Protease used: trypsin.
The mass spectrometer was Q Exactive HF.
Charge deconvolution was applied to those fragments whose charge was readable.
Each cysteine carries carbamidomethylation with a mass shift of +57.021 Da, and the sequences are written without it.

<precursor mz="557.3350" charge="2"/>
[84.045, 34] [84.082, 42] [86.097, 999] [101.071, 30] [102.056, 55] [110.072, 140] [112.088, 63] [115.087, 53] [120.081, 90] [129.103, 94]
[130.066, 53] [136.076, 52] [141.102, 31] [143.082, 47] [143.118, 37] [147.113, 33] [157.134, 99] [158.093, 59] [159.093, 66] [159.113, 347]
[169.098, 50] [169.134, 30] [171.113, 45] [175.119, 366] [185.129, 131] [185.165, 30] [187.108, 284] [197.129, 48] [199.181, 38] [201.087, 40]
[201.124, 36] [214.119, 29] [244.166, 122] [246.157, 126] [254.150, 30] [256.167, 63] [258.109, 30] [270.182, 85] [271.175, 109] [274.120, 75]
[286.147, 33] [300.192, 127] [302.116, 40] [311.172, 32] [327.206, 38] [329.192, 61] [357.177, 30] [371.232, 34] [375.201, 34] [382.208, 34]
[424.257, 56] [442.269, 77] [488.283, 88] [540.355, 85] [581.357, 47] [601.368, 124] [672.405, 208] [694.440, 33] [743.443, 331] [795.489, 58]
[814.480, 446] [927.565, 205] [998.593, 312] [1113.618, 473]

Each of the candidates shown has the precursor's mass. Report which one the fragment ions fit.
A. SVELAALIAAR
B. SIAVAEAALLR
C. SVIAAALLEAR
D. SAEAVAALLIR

Select C (SVIAAALLEAR). Tally of matched b and y ions: 4 for A, 6 for B, 13 for C and 1 for D.

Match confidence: very high, 99%
Labelled peaks:
84.045,imm. E-H2O
86.097,imm. L/I
102.056,imm. E
112.088,imm. R-NH3
115.087,int. AA-CO
143.082,int. AA
157.134,int. IA-CO
158.093,y1-NH3
159.113,a2
169.098,b2-H2O
175.119,y1
185.129,int. IA
187.108,b2
201.087,int. EA
214.119,int. AAA
246.157,y2
256.167,int. IAA
300.192,b3
327.206,int. IAAA
371.232,b4
375.201,y3
424.257,b5-H2O
442.269,b5
488.283,y4
601.368,y5
672.405,y6
743.443,y7
814.480,y8
927.565,y9